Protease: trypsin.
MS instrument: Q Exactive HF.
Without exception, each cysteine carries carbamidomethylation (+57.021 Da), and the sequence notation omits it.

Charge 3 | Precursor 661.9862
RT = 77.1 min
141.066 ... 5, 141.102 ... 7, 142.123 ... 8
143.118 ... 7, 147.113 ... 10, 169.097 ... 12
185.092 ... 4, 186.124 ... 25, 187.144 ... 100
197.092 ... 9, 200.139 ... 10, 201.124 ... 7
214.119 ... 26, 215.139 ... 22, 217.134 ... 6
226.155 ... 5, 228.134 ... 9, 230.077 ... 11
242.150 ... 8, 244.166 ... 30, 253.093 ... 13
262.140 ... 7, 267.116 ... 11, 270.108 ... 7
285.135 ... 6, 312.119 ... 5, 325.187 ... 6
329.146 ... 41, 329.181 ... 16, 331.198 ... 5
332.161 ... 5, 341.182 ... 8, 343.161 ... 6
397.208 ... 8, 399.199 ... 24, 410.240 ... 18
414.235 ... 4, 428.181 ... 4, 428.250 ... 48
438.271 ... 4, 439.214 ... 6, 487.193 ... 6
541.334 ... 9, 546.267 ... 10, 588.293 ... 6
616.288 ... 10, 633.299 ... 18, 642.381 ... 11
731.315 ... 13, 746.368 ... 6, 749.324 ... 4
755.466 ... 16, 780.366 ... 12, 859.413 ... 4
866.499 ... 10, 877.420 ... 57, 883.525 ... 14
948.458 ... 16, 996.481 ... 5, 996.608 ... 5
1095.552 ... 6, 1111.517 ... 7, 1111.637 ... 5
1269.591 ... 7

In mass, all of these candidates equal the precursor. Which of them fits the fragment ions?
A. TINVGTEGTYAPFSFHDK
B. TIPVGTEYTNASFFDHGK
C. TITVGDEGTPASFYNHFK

TINVGTEGTYAPFSFHDK, choice A. Totals of matched b and y ions: 14 for A, 2 for B and 2 for C.

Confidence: 99%
What each peak is: a2 = 187.144 | y7 = 877.420 | b4 = 428.250 | y3 = 399.199 | b2 = 215.139 | b4-H2O = 410.240 | y5 = 633.299 | b3 = 329.181 | y8 = 948.458 | internal HD = 253.093 | internal PFSFHD = 731.315 | internal AP = 169.097 | y6 = 780.366 | internal IN-CO = 200.139 | y4 = 546.267 | y1 = 147.113 | internal PFSFH = 616.288 | internal IN = 228.134 | y2 = 262.140 | internal AP-CO = 141.102 | y9 = 1111.517 | y11 = 1269.591 | y7 2+ = 439.214 | internal SFHD = 487.193 | internal FH = 285.135 | internal YAP = 332.161 | y7-H2O = 859.413
Probable second peptide in the scan: VNDIQLTIPSPK, charge 2, m/z 662.88; its peaks: b2 = 214.119 | y2 = 244.166 | b3 = 329.146 | y3 = 331.198 | y5 = 541.334 | y6 = 642.381 | y7 = 755.466 | y8 = 883.525 | y9 = 996.608 | y10 = 1111.637